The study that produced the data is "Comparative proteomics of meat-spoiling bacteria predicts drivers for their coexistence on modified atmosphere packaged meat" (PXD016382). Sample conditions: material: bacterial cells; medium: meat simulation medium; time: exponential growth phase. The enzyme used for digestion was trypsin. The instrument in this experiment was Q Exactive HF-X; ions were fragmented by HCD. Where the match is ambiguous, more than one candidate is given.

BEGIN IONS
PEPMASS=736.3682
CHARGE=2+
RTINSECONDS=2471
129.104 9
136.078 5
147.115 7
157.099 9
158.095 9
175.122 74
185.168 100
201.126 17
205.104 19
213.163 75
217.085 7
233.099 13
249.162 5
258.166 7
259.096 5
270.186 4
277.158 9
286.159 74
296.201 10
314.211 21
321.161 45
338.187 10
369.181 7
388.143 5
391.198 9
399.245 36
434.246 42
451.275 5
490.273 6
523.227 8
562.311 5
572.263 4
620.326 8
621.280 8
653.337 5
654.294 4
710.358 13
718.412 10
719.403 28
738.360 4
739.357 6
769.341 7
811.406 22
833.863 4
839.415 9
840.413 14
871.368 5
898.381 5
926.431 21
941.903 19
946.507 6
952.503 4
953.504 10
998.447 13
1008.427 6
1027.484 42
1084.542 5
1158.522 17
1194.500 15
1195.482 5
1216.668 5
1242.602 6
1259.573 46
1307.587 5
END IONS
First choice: IVTMTDTGYVSER
Estimated probability: 99%
Mods: none
Molecular formula: C62H102N16O23S
Mass error: +13.2 ppm
Explained intensity: 52%
Bonds covered: 10 of 12
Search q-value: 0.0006
Stretches of unproven order: I1-V2, S11-E12
Interpreted peaks: 136.078 is immonium Y; 158.095 is y1-NH3; 175.122 is y1; 185.168 is a2; 201.126 is int. VT; 205.104 is int. TM-CO; 213.163 is b2; 217.085 is int. TD; 233.099 is int. TM; 296.201 is b3-H2O; 314.211 is b3; 391.198 is y3; 490.273 is y4; 621.280 is y11-H2O++; 653.337 is y5; 710.358 is y6; 811.406 is y7; 926.431 is y8; 1027.484 is y9; 1158.522 is y10; 1259.573 is y11
Likely co-fragmented peptide: VLISEETEIGEHNAYSC[Carbamidomethyl]EK (3+, m/z 736.69): 147.115 is y1; 523.227 is y4; 871.368 is y7; 1194.500 is y10; 1307.587 is y11